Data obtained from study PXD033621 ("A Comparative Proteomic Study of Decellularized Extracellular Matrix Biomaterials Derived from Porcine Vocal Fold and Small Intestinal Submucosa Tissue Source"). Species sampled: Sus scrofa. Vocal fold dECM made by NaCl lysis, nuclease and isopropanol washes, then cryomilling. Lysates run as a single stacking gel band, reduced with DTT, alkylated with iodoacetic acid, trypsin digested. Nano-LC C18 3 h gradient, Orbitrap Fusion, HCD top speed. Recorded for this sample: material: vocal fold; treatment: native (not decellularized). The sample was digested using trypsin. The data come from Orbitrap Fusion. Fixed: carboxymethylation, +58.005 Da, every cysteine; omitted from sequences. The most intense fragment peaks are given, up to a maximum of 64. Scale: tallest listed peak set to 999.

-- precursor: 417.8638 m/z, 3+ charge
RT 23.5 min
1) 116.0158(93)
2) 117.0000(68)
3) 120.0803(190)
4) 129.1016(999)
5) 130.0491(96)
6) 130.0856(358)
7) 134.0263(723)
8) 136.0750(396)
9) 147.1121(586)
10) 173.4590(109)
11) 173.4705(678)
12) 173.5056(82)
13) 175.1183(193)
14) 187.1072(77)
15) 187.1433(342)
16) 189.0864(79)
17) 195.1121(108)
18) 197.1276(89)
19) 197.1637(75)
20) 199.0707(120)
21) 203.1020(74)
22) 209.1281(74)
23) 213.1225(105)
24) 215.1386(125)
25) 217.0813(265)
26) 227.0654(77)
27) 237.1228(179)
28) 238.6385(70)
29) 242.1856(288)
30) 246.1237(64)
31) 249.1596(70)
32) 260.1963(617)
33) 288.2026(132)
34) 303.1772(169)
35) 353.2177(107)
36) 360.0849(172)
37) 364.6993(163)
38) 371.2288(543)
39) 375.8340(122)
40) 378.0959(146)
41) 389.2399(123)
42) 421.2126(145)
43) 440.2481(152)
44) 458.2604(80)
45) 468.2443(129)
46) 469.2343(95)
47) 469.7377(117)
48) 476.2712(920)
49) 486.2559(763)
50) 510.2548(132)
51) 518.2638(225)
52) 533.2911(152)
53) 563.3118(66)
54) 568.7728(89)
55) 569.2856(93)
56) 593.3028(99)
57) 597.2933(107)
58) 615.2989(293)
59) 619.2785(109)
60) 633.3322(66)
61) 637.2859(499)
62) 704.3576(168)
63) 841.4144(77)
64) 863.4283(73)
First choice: KLEDECSELK, near certain
Precursor error: -0.4 ppm
Bond coverage: 8 of 9
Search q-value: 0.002
Measured neutral mass: 1250.570 Da
Matched peaks: 129.1016 [y1-H2O], 476.2712 [y4], 486.2559 [b4], 260.1963 [y2], 147.1121 [y1], 371.2288 [b3], 637.2859 [y5], 130.0856 [y1-NH3], 615.2989 [b5], 242.1856 [b2], 217.0813 [SE internal], 360.0849 [ECS-H2O internal], 378.0959 [ECS internal], 468.2443 [b4-H2O], 389.2399 [y3], 199.0707 [SE-H2O internal], 619.2785 [y5-H2O], 353.2177 [b3-H2O], 597.2933 [b5-H2O], 469.2343 [b4-NH3], 458.2604 [y4-H2O], 189.0864 [SE-CO internal], 238.6385 [y4²⁺]